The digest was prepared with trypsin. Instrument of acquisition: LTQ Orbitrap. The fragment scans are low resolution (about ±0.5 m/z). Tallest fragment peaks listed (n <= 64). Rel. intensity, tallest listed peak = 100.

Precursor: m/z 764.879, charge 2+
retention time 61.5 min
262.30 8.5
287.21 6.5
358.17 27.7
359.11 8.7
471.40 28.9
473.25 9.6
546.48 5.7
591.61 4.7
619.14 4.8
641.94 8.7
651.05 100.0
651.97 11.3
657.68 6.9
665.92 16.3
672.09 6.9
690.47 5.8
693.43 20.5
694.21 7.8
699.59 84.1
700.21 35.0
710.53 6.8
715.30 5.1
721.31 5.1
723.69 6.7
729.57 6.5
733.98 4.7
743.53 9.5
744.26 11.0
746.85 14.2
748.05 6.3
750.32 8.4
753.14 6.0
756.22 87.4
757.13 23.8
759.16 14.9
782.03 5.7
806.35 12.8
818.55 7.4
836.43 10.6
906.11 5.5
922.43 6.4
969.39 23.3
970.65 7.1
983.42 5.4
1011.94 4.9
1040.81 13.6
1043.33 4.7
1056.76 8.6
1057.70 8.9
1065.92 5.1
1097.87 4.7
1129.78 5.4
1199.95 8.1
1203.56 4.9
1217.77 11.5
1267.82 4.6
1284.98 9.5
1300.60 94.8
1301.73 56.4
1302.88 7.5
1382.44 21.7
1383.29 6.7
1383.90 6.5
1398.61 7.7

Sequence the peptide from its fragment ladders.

The precursor ion at m/z 764.879 carries charge 2+, so its neutral mass is 1527.743 Da.

From the C-terminus, the y series, with water plus one proton (19.018) as its origin:
y2 262.30: +243.28 = a gap consistent with D + K/Q, or E + N, or G + W, or R + S
y ion 546.48: +284.18 = a gap consistent with F + H, or H + M(+15.99), or K/Q + R
y ion 693.43: +146.95 = F
y ion 806.35: +112.92 = L/I
y ion 969.39: +163.04 = Y
y ion 1203.56: +234.17 = a gap consistent with A + Y, or F + S, or H + P, or M(+15.99) + S
y ion 1300.60: +97.04 = P
Step from the final y ion to the whole peptide (MH+): 228.15 = a gap consistent with D + L/I, or E + V, or M + P, or N + N

With a proton (1.007) as the starting point, the b ladder from the N-terminus reads:
b ion 473.25: +472.24 = a gap, not read here
b ion 836.43: +363.18 = a gap, not read here
b ion 983.42: +146.99 = F
b ion 1267.82: +284.40 = a gap consistent with F + H, or H + M(+15.99), or K/Q + R
b ion 1382.44: +114.62 = D
From the last b ion to the whole peptide (MH+ - H2O): 128.30 = K/Q

Across the two ladders, b 473.25 to the complement of y 1203.56: 147.05 = F
Across the two ladders, b 473.25 to the complement of y 969.39: 87.12 = S

Result: (228.15 Da)PFSYLF(284.40 Da)D(K/Q), incomplete where a mass is shown. L = Leu or Ile.

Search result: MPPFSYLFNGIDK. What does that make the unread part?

MP accounts for the 228.15 gap (calc. 228.093).
NGI accounts for the 284.40 gap (calc. 284.148).
Calculated mass 1527.743 Da; observed 1527.743 Da.

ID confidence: almost certain, 99%
Identified fragments:
262.30	y2
546.48	y5
693.43	y6
806.35	y7
969.39	y8
1203.56	y10
1300.60	y11
651.05	y11++
699.59	y12++
473.25	b4
836.43	b7
983.42	b8
1267.82	b11
1382.44	b12
358.17	y3-NH3
641.94	y11-H2O++
756.22	prec-H2O++
359.11	y3-NH3 M+1
1301.73	y11 M+1
1383.29	b12 M+1